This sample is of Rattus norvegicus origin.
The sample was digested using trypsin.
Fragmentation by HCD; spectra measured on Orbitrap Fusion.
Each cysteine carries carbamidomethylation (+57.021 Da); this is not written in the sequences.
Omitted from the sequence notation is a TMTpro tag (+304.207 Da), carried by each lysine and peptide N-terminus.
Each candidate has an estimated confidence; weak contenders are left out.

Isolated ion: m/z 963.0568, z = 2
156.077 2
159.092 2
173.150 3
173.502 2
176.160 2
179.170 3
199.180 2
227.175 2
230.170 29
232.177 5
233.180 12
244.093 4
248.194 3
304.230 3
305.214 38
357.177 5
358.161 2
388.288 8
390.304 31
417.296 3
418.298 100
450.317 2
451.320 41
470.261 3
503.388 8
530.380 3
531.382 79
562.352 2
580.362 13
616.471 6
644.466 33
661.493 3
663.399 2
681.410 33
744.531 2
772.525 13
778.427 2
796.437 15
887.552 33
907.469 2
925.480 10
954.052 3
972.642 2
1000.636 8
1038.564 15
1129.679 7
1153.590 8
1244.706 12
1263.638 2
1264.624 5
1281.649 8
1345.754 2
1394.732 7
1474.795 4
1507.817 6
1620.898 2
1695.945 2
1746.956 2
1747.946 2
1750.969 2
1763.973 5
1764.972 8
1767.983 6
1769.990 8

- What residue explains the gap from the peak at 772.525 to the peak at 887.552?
  Difference 115.027, in line with aspartate (D) (residue mass 115.027).

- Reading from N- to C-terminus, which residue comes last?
  K (lysine).

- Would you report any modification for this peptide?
  The answer is no.

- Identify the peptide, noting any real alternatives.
  LLIQDLEDTEK (0.99)

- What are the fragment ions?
  451.32 y1 +K, 580.36 y2 +E, 681.41 y3 +T, 796.44 y4 +D, 925.48 y5 +E, 1038.56 y6 +L, 1153.59 y7 +D, 1281.65 y8 +Q, 1394.73 y9 +I, 1507.82 y10 +L, 418.30 b1 +L, 531.38 b2 +L, 644.47 b3 +I, 772.53 b4 +Q, 887.55 b5 +D, 1000.64 b6 +L, 1129.68 b7 +E, 1244.71 b8 +D, 1345.75 b9 +T, 1474.80 b10 +E, 562.35 y2-H2O, 663.40 y3-H2O, 778.43 y4-H2O, 907.47 y5-H2O, 1263.64 y8-H2O, 1264.62 y8-NH3, 390.30 a1, 503.39 a2, 616.47 a3, 744.53 a4, 972.64 a6, 954.05 precursor-H2O 2+, 199.18 internal LI-CO, 227.18 internal LI, 244.09 internal QD, 357.18 internal IQD, 358.16 internal DLE, 470.26 internal LIQD, 305.21 intact tag

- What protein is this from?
  Spectrin repeat containing nuclear envelope protein 1 (Syne1, A0ABK0LEP2), residues 734 to 744 (not unique: other genes encoding it, 2).